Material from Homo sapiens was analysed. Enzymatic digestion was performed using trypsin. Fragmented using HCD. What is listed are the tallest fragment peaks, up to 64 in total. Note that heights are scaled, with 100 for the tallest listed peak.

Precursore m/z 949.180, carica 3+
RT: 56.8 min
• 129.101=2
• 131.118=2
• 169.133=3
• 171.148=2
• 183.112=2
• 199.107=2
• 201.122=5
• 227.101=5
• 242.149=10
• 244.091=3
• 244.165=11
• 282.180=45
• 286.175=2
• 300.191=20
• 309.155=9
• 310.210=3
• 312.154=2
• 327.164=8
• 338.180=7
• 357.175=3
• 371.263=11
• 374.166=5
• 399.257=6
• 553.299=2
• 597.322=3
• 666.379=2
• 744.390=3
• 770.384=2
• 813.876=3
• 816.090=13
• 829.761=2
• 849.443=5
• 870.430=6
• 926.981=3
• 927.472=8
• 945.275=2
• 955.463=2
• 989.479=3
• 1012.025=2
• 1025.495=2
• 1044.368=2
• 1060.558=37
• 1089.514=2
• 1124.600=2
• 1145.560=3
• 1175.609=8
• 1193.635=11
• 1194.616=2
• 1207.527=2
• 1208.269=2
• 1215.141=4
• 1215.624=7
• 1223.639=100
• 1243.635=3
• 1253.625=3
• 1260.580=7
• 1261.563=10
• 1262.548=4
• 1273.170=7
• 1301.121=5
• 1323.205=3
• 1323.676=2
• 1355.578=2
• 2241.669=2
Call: ISVVPTQPGLLLSSSGDGTLRLWEYR with an M+1 precursor - 0.90
Modifications: none
Chemical formula: C128H206N34O39
Calculated monoisotopic mass: 2843.5181 Da
Bonds covered: 11 of 25
Source protein: tRNA (guanine-N(7)-)-methyltransferase non-catalytic subunit WDR4 (WDR4, P57081)
Location: 194-219
Taxon: Homo sapiens
Observed mass: 2844.518 Da (M+1 peak)
Order not shown by the fragments: I1-S2, P5-T6, G9-L10, L12-S13, S14-D17, G18-E24, Y25-R26
Fragment ions:
• 129.101=2 unknown
• 131.118=2 unknown
• 169.133=3 unknown
• 171.148=2 unknown
• 183.112=2 b2-H2O
• 199.107=2 internal PT
• 201.122=5 b2
• 227.101=5 unknown
• 242.149=10 unknown
• 244.091=3 unknown
• 244.165=11 unknown
• 282.180=45 b3-H2O
• 286.175=2 internal SVV
• 300.191=20 b3
• 309.155=9 internal PTQ-H2O
• 310.210=3 unknown
• 312.154=2 unknown
• 327.164=8 internal PTQ
• 338.180=7 y2
• 357.175=3 unknown
• 371.263=11 a4
• 374.166=5 unknown
• 399.257=6 b4
• 553.299=2 unknown
• 597.322=3 y9^2
• 666.379=2 unknown
• 744.390=3 unknown
• 770.384=2 y13^2
• 813.876=3 unknown
• 816.090=13 unknown
• 829.761=2 unknown
• 849.443=5 unknown
• 870.430=6 y15^2
• 926.981=3 y16^2
• 927.472=8 unknown
• 945.275=2 unknown
• 955.463=2 unknown
• 989.479=3 unknown
• 1012.025=2 y18^2
• 1025.495=2 unknown
• 1044.368=2 unknown
• 1060.558=37 y19^2
• 1089.514=2 unknown
• 1124.600=2 y20^2
• 1145.560=3 unknown
• 1175.609=8 y9-H2O
• 1193.635=11 y9
• 1194.616=2 unknown
• 1207.527=2 unknown
• 1208.269=2 unknown
• 1215.141=4 y22-NH3^2
• 1215.624=7 unknown
• 1223.639=100 y22^2
• 1243.635=3 unknown
• 1253.625=3 unknown
• 1260.580=7 unknown
• 1261.563=10 unknown
• 1262.548=4 unknown
• 1273.170=7 y23^2
• 1301.121=5 unknown
• 1323.205=3 unknown
• 1323.676=2 unknown
• 1355.578=2 unknown
• 2241.669=2 unknown